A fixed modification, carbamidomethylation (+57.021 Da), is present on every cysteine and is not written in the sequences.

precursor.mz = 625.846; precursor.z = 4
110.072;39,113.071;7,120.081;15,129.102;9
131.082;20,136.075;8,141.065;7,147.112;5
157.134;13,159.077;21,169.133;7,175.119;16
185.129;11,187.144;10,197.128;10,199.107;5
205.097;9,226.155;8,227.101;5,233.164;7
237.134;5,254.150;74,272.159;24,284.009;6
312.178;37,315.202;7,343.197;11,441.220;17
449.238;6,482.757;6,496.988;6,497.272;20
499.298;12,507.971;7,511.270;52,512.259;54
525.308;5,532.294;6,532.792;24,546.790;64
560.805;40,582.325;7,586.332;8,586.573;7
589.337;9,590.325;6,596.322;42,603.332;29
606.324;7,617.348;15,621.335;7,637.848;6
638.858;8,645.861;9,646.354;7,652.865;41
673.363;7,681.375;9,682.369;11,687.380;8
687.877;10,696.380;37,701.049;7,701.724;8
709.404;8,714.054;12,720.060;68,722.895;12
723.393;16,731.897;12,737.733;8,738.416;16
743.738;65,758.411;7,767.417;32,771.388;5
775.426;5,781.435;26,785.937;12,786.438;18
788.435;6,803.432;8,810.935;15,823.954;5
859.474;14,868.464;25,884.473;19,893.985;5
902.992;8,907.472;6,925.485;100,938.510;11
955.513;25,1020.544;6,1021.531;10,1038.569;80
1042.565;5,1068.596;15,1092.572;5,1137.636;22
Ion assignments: 175.12: y1 +R, 312.18: y2 +H, 441.22: y3 +E, 512.26: y4 +A, 696.38: y6 +AL, 767.42: y7 +A, 868.46: y8 +T, 925.49: y9 +G, 1038.57: y10 +L, 1137.64: y11 +V, 637.85: y12(2+) +H, 701.05: y20(3+), 720.06: y21(3+) +G, 743.74: y22(3+) +A, 781.44: y23(3+) +L, 159.08: b2 +GT, 272.16: b3 +L, 343.20: b4 +A, 682.37: b14(2+), 731.90: b15(2+) +V, 788.44: b16(2+) +L, 902.99: b19(2+) +GTA, 938.51: b20(2+) +A, 687.38: b22(3+) +LA, 907.47: y9-H2O, 1021.53: y10-NH3, 511.27: y10-NH3(2+), 560.81: y11-NH3(2+), 1042.57: y20-NH3(2+), 141.07: b2-H2O, 254.15: b3-H2O, 673.36: b14-H2O(2+), 722.90: b15-H2O(2+), 723.39: b15-NH3(2+), 893.99: b19-H2O(2+), 131.08: a2, 315.20: a4, 621.34: p-H2O(4+), 157.13: int. LA-CO, 185.13: int. LA, 237.13: int. HV, 110.07: immonium H
Peptide candidates: {"GTLAGGSVRWGALHVLGTAALAEHR": "99%"}
Chemical formula: C110H178N36O31
Matched intensity: 60%
Bond coverage: 16 of 24
From protein: Sialidase-4 (NEU4, Q8WWR8)
Protein's organism: Homo sapiens
Precursor neutral mass: 2499.355 Da

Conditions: The biological source of the sample is Homo sapiens. Protein cleavage by trypsin. The method of fragmentation was HCD.